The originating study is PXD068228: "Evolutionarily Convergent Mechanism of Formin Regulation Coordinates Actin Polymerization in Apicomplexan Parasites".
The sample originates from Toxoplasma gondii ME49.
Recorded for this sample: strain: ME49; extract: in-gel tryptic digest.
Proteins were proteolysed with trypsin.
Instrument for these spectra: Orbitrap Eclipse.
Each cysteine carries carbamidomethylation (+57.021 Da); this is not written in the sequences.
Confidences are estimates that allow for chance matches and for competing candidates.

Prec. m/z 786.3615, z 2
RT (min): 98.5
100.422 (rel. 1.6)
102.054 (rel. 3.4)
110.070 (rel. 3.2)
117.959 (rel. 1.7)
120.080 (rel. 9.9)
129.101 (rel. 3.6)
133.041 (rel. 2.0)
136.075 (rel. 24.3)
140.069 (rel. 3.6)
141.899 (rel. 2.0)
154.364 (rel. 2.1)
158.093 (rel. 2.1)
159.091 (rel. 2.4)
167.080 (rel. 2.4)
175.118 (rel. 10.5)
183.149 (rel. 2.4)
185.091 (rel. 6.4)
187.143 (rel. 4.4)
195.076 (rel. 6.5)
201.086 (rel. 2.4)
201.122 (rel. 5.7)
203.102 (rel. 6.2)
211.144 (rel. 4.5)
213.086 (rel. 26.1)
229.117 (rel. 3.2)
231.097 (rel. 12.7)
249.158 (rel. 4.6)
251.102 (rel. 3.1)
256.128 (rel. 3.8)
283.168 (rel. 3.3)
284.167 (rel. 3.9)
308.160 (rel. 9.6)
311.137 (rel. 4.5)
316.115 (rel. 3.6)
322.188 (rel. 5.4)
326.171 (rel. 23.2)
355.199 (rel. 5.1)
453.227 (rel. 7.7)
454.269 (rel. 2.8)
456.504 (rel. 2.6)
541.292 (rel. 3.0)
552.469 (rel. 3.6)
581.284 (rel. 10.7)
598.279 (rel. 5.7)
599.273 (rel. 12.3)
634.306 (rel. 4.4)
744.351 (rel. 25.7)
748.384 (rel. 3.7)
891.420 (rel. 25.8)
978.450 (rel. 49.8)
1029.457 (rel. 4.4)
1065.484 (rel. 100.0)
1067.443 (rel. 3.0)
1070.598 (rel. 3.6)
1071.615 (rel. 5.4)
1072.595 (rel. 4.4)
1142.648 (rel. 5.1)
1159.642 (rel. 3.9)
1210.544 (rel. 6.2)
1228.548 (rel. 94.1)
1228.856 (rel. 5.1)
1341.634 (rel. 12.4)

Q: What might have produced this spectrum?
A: ETIYSSFYQMFR (confident, 99%)

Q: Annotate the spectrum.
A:
a_1	102.054
imm. F	120.080
imm. Y	136.075
y_1-NH3	158.093
y_1	175.118
a_2	203.102
b_2-H2O	213.086
b_2	231.097
int. YS	251.102
int. FY	311.137
y_2	322.188
b_3-H2O	326.171
y_3	453.227
y_4	581.284
y_5	744.351
y_6	891.420
y_7	978.450
y_8	1065.484
y_9-H2O	1210.544
y_9	1228.548
y_10	1341.634

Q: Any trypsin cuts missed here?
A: There are none.

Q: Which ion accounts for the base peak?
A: The peak at m/z 1065.484 comes from y_8, that is, the last 8 residues (SSFYQMFR), charge 1+.

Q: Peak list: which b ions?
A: b2.